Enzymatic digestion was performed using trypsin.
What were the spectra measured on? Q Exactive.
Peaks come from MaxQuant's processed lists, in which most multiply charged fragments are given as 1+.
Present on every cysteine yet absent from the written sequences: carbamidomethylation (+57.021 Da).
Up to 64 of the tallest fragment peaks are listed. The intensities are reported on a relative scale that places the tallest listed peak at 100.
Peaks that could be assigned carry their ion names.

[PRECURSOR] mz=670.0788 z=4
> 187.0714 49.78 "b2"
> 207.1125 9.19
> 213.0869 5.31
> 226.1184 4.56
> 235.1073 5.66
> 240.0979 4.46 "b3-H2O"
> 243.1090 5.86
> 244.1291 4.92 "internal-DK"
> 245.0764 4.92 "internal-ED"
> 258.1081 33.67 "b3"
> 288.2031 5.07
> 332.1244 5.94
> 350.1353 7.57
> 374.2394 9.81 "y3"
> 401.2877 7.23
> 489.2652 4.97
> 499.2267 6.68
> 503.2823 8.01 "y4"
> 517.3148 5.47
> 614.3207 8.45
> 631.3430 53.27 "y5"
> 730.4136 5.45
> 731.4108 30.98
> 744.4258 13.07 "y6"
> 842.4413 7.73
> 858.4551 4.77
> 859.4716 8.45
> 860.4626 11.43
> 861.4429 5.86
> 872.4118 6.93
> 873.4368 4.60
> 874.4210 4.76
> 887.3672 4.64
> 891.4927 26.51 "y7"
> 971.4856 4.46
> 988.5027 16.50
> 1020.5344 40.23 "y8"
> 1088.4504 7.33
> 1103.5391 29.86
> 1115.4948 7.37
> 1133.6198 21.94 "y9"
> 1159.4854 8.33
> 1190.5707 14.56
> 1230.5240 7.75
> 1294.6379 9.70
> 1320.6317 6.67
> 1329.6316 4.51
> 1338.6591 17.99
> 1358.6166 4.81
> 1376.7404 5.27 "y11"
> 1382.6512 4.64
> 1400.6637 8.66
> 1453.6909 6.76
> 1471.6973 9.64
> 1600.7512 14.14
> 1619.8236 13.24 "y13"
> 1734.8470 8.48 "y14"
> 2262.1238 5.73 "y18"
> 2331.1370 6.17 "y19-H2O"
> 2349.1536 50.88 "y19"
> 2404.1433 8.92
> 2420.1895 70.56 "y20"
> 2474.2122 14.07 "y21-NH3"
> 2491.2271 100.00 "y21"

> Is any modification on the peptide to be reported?
No reportable modification.

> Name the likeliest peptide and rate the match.
DAAASEREIDNEDKIEFIQENLK
How sure: 99%